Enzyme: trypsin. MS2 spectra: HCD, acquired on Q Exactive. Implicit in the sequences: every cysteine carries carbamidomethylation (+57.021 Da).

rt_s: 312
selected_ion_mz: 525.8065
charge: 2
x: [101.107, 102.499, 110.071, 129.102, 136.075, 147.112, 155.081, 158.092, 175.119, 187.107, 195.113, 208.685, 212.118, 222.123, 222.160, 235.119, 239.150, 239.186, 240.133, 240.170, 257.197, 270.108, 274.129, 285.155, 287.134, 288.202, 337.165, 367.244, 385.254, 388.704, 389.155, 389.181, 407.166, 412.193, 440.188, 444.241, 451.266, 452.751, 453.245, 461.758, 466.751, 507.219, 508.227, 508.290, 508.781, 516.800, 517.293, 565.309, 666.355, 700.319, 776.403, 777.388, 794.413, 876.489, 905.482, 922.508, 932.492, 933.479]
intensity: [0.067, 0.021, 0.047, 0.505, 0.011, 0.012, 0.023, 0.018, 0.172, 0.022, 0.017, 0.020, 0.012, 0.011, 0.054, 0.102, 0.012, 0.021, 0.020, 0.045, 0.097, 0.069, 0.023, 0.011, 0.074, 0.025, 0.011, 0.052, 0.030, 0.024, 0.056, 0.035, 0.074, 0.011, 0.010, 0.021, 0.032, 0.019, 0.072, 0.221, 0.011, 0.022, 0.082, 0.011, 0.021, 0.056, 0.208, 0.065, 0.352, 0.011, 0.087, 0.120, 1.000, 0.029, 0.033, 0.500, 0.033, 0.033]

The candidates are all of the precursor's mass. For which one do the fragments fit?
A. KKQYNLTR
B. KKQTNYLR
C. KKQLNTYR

Answer: B (KKQTNYLR).

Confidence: confident
Fragment matches: 175.119 y1 +R, 288.202 y2 +L, 451.266 y3 +Y, 565.309 y4 +N, 666.355 y5 +T, 794.413 y6 +Q, 922.508 y7 +K, 461.758 y7^2, 257.197 b2 +KK, 385.254 b3 +Q, 876.489 b7, 158.092 y1-17, 776.403 y6-18, 777.388 y6-17, 388.704 y6-18^2, 905.482 y7-17, 452.751 y7-18^2, 453.245 y7-17^2, 239.186 b2-18, 240.170 b2-17, 367.244 b3-18, 101.107 a1, 516.800 p-18^2, 517.293 p-17^2, 507.219 QTNY internal, 136.075 imm. Y